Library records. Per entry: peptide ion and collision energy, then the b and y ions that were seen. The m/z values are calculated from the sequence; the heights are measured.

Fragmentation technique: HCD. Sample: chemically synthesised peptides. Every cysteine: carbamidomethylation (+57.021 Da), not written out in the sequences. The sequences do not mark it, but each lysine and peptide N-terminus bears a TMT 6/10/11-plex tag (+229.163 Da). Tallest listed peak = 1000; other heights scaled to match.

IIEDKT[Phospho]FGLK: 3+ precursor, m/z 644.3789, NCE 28
[343.2543,730] "b1"
[376.2757,1000] "y1"
[456.3383,180] "b2"
[489.3598,580] "y2"
[529.3365,380] "b5^2"
[546.3813,510] "y3"
[585.3809,270] "b3"
[616.3644,900] "y6^2"
[619.8435,80] "b6^2"
[673.8779,130] "y7^2"
[693.4497,690] "y4"
[700.4079,890] "b4"
[721.8885,70] "b8^2"
[794.9412,90] "y9^2"

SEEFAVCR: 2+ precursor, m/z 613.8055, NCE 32
[175.1190,620] "y1"
[317.2022,150] "b1"
[335.1496,90] "y2"
[434.2180,60] "y3"
[446.2448,250] "b2"
[505.2551,80] "y4"
[575.2874,440] "b3"
[652.3235,410] "y5"
[722.3558,380] "b4"
[781.3661,280] "y6"
[793.3929,1000] "b5"
[892.4614,780] "b6"
[910.4088,180] "y7"
[1052.4921,280] "b7"

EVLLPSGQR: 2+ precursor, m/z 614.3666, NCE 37
[175.1190,370] "y1"
[303.1775,30] "y2"
[359.2128,610] "b1"
[447.2310,30] "y4"
[458.2812,580] "b2"
[544.2838,410] "y5"
[571.3653,1000] "b3"
[657.3679,160] "y6"
[684.4493,730] "b4"
[770.4519,200] "y7"
[781.5021,10] "b5"
[868.5341,40] "b6"
[869.5203,270] "y8"
[925.5556,30] "b7"

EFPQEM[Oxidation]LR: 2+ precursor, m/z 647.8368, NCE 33
[175.1190,610] "y1"
[288.2030,140] "y2"
[359.2128,1000] "b1"
[435.2384,130] "y3"
[468.7340,40] "y7^2"
[506.2812,970] "b2"
[603.3340,70] "b3"
[731.3926,390] "b4"
[789.3923,280] "y6"
[860.4351,590] "b5"
[936.4608,230] "y7"
[1007.4705,150] "b6"

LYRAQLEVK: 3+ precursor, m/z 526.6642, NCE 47
[331.7130,150] "b3^2"
[343.2543,580] "b1"
[376.2757,1000] "y1"
[431.2608,160] "b5^2"
[475.3441,550] "y2"
[487.8029,60] "b6^2"
[506.3176,370] "b2"
[552.3242,220] "b7^2"
[604.3867,340] "y3"
[618.3691,100] "y8^2"
[733.4558,160] "b4"
[916.5665,50] "y6"
[1103.6411,90] "b7"

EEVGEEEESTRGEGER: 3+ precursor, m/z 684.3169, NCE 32
[175.1190,1000] "y1"
[359.2128,230] "b1"
[361.1830,520] "y3"
[446.2176,620] "y8^2"
[488.2554,280] "b2"
[510.7389,600] "y9^2"
[547.2471,300] "y5"
[575.2602,460] "y10^2"
[587.3238,430] "b3"
[639.7815,460] "y11^2"
[644.3453,360] "b4"
[732.8135,110] "y13^2"
[752.8519,210] "b11^2"
[773.3879,550] "b5"
[782.3477,200] "y14^2"
[845.8839,490] "b13^2"
[846.8690,490] "y15^2"
[874.3947,340] "b14^2"
[902.4305,520] "b6"
[938.9160,710] "b15^2"
[1031.4730,270] "b7"
[1160.5156,200] "b8"

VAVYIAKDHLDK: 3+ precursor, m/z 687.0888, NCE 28
[329.2386,230] "b1"
[371.2265,30] "y4^2"
[376.2757,540] "y1"
[400.2757,110] "b2"
[491.3027,110] "y2"
[499.3441,130] "b3"
[602.3969,100] "b7^2"
[604.3867,80] "y3"
[607.3689,90] "y6^2"
[642.8875,110] "y7^2"
[659.9104,1000] "b8^2"
[662.4075,80] "b4"
[699.4294,80] "y8^2"
[728.4398,190] "b9^2"
[741.4457,430] "y4"
[775.4915,60] "b5"
[780.9611,150] "y9^2"
[784.9819,110] "b10^2"
[830.4954,120] "y10^2"
[842.4954,410] "b11^2"
[856.4726,40] "y5"
[866.0139,350] "y11^2"

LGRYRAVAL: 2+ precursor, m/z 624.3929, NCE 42
[132.1019,516] "y1"
[203.1390,734] "y2"
[343.2543,703] "b1"
[360.2237,94] "b4^2"
[400.2757,141] "b2"
[438.2743,1000] "b5^2"
[453.2694,203] "y8^2"
[473.7928,453] "b6^2"
[523.3270,703] "b7^2"
[529.3456,359] "y5"
[556.3768,250] "b3"
[558.8456,859] "b8^2"
[692.4090,562] "y6"
[719.4402,312] "b4"
[848.5101,125] "y7"
[905.5316,281] "y8"
[1045.6469,125] "b7"

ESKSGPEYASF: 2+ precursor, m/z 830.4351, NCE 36
[166.0863,50] "y1"
[253.1183,60] "y2"
[359.2128,70] "b1"
[446.2448,30] "b2"
[474.2817,140] "b5^2"
[522.8081,40] "b6^2"
[587.3294,1000] "b7^2"
[668.8611,660] "b8^2"
[704.3796,460] "b9^2"
[747.8957,180] "b10^2"
[803.5027,40] "b3"
[890.5347,50] "b4"
[947.5562,50] "b5"
[1173.6516,100] "b7"
[1214.6255,20] "y9"
[1301.6575,50] "y10"
[1336.7148,40] "b8"

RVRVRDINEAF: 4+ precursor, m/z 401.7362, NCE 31
[166.0863,410] "y1"
[237.1234,20] "y2"
[299.5416,20] "b5^3"
[321.2241,10] "b3^2"
[337.8839,160] "b6^3"
[375.5786,10] "b7^3"
[386.2713,20] "b1"
[413.5930,590] "b8^3"
[448.8088,30] "b5^2"
[456.6071,1000] "b9^3"
[480.2862,220] "b10^3"
[506.3223,40] "b6^2"
[562.8643,10] "b7^2"
[619.8858,130] "b8^2"
[684.4071,150] "b9^2"